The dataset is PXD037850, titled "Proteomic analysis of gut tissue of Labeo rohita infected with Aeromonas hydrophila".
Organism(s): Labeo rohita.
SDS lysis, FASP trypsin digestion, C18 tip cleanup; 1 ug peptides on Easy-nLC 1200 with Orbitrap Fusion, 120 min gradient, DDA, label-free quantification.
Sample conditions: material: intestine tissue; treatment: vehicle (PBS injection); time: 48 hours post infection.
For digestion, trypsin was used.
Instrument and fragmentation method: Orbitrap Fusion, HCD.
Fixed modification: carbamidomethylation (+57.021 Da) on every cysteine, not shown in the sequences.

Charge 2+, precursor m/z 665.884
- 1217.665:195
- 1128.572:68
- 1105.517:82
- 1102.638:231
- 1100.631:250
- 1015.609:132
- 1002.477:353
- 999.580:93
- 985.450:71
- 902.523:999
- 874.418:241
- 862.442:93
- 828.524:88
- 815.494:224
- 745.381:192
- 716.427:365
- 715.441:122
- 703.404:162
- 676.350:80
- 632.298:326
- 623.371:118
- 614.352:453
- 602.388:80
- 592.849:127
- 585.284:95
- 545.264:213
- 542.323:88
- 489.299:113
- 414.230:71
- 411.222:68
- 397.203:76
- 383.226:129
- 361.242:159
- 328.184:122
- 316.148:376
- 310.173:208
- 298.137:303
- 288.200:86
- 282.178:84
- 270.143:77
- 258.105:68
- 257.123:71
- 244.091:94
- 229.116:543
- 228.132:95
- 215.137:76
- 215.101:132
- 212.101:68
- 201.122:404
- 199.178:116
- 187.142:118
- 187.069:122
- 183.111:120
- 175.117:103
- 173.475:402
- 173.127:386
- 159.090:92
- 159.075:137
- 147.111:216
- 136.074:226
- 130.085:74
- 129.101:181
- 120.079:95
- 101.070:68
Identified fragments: {"147.11": "y_1 +K", "361.24": "y_3 +TI", "489.30": "y_4 +Q", "602.39": "y_5 +L", "716.43": "y_6 +N", "815.49": "y_7 +V", "902.52": "y_8 +S", "1015.61": "y_9 +L", "1102.64": "y_10 +S", "1217.67": "y_11 +D", "229.12": "b_2 +LD", "316.15": "b_3 +S", "129.10": "y_1-H2O", "130.09": "y_1-NH3", "298.14": "b_3-H2O", "411.22": "b_4-H2O", "201.12": "a_2", "414.23": "int LSVN", "101.07": "immonium Q"}
Peptide call: LDSLSVNLQTIK
Confidence: 99%
Close rivals: none found
Modified residues: none | Chemical formula: C58H103N15O20 | Theoretical neutral mass: 1329.7504 Da | Share of listed intensity explained: 42% | Bonds covered: 10 of 11 | Precursor neutral mass: 1329.753 Da | Stretches of unproven order: T10-I11